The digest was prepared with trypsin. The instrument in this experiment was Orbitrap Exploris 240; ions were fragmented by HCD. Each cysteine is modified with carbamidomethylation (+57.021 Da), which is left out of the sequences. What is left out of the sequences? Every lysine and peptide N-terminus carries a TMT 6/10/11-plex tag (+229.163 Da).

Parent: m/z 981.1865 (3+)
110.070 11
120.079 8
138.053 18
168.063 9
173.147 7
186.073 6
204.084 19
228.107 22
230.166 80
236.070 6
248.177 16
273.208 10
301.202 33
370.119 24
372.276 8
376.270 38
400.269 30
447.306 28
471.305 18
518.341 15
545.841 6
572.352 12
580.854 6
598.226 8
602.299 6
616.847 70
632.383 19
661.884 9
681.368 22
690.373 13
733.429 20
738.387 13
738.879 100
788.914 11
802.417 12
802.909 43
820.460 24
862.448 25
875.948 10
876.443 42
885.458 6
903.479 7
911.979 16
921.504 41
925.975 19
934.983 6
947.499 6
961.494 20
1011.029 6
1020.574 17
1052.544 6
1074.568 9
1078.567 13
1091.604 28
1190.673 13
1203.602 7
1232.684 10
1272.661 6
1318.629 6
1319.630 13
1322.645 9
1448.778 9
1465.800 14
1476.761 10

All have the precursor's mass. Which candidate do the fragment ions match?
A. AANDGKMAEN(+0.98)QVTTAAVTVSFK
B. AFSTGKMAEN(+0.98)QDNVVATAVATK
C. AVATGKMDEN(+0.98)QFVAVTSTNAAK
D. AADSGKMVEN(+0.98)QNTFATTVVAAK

The answer is C, AVATGKMDEN(+0.98)QFVAVTSTNAAK. b and y ions matched in the spectrum: 2 for A, 2 for B, 24 for C and 6 for D.

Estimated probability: 98%
Fragment assignments:
120.079,imm F
230.166,whole tag
273.208,a1
301.202,b1
372.276,a2
376.270,y1
400.269,b2
447.306,y2
471.305,b3
518.341,y3
572.352,b4
616.847,b8++
632.383,y4
681.368,b9++
733.429,y5
738.879,b10++
802.909,b11++
820.460,y6
876.443,b12++
921.504,y7
925.975,b13++
961.494,b14++
1011.029,b15++
1020.574,y8
1052.544,b16-H2O++
1091.604,y9
1190.673,y10
1203.602,b19-H2O++
1232.684,b8
1448.778,y12-NH3
1465.800,y12
1476.761,b10